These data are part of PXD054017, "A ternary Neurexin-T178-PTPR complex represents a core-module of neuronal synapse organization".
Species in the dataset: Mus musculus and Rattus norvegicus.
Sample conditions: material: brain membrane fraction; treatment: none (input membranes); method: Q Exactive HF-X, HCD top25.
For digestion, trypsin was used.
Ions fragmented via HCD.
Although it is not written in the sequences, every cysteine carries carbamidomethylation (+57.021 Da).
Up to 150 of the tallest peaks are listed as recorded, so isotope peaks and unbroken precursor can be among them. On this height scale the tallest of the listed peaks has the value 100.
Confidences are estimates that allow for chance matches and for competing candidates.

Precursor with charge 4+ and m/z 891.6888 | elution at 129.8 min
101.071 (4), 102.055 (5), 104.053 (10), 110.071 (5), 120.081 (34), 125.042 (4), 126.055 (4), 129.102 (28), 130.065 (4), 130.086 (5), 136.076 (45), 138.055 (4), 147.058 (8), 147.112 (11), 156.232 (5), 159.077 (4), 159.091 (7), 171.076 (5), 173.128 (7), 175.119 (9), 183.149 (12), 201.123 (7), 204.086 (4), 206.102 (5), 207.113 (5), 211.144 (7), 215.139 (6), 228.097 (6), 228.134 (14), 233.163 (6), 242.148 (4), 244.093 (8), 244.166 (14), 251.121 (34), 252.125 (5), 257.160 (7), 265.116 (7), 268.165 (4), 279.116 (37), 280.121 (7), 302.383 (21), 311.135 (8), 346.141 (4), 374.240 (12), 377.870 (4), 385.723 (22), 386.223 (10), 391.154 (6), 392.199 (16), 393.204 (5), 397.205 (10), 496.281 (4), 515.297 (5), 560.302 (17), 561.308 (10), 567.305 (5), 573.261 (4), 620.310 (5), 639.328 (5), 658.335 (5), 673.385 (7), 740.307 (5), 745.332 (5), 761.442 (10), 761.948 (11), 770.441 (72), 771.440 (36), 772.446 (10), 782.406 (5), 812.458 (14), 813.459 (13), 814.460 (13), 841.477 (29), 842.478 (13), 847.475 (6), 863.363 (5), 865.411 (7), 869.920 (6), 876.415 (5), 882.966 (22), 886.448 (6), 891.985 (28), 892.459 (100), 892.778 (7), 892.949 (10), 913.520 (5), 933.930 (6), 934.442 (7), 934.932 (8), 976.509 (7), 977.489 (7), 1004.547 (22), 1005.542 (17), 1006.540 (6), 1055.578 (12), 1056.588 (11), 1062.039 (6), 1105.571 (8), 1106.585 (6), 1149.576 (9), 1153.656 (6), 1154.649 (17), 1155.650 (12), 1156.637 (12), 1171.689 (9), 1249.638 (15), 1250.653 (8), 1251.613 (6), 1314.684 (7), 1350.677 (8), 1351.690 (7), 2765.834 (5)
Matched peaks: {"147.112": "y1 +K", "374.240": "y3 +VQ", "560.302": "y5 +GE", "673.385": "y6 +I", "770.441": "y7 +P", "385.723": "y7++", "841.477": "y8 +A", "1004.547": "y9 +Y", "1350.677": "y13", "279.116": "b2 +MF", "392.199": "b3 +I", "620.310": "b5 +LD", "847.475": "b7 +KV", "976.509": "b8 +E", "129.102": "y1-H2O", "130.086": "y1-NH3", "257.160": "y2-H2O", "251.121": "a2", "159.077": "TG internal", "173.128": "SL-CO internal", "183.149": "PI-CO internal", "201.123": "SL internal", "211.144": "PI internal", "215.139": "TI internal", "228.134": "LN internal", "244.093": "NE internal", "265.116": "TY internal", "268.165": "PIG internal", "391.154": "NEF internal", "397.205": "PIGE internal", "496.281": "PIGEV internal", "101.071": "imm Q", "102.055": "imm E", "104.053": "imm M", "120.081": "imm F", "136.076": "imm Y", "252.125": "a2 isotope", "280.121": "b2 isotope", "386.223": "y7++ isotope", "393.204": "b3 isotope", "561.308": "y5 isotope", "771.440": "y7 isotope", "772.446": "y7 2nd isotope", "842.478": "y8 isotope", "1005.542": "y9 isotope", "1006.540": "y9 2nd isotope", "1351.690": "y13 isotope"}
Call: MFILDKVEGDTCSLNEFTITGSTYAPIGEVQK, 90%
Modifications: only the fixed ones
Precursor error: +1.4 ppm
Explained intensity: 52%
Cleavages seen: 13 of 31
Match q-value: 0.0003
Precursor neutral mass: 3562.726 Da
Order taken from the database: M1-F2, L4-D5, K6-V7, G9-I19, T20-T23, G28-E29, V30-Q31